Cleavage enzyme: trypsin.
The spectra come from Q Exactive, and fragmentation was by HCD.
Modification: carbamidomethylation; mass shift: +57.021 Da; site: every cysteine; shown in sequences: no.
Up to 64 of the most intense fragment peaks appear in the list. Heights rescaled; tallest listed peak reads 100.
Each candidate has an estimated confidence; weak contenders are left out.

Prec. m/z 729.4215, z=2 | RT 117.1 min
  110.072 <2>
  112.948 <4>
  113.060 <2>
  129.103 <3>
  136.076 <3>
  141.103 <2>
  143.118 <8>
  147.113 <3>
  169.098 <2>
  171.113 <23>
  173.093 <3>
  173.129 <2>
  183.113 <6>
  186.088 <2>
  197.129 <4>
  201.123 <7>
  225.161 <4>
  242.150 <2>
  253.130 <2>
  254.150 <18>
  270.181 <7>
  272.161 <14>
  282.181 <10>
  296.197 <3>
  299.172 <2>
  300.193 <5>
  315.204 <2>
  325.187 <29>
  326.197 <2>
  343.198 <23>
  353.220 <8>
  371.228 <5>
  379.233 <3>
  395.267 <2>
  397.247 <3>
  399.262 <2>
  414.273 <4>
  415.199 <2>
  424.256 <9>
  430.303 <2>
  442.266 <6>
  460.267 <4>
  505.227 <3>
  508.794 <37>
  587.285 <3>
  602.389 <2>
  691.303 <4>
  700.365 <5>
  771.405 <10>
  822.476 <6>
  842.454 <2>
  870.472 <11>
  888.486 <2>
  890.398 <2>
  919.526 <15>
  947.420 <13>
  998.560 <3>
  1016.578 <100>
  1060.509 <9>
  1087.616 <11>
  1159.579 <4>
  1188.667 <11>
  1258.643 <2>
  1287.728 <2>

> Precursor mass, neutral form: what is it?
Result 1456.828 Da; calc: (m/z − 1.00728) × 2.

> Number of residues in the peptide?
It contains 15 residues.

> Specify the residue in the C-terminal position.
Lysine [K].

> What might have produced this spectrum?
VAVTAPPGYTALAVK (confidence 99%)

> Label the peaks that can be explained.
- 129.103: y1-H2O
- 136.076: imm(Y)
- 141.103: int(AP-CO)
- 143.118: a2
- 147.113: y1
- 169.098: int(AP)
- 171.113: b2
- 173.093: int(TA)
- 254.150: int(AVT-H2O)
- 270.181: b3
- 272.161: int(AVT)
- 300.193: y3-NH3
- 343.198: int(AVTA)
- 353.220: b4-H2O
- 371.228: b4
- 414.273: a5
- 415.199: int(PPGY)
- 424.256: b5-H2O
- 430.303: y4
- 442.266: b5
- 460.267: y9^2
- 508.794: y10^2
- 587.285: int(PPGYTA)
- 602.389: y6
- 822.476: y8
- 919.526: y9
- 998.560: y10-H2O
- 1016.578: y10
- 1087.616: y11
- 1188.667: y12
- 1287.728: y13
Likely interfering peptide: VTVVLGAQWGDEGK/2 at m/z 729.88, with b2 201.123, b4 399.262, y5 505.227, y6 691.303, y8 890.398, y9 947.420, y10 1060.509, y11 1159.579, y12 1258.643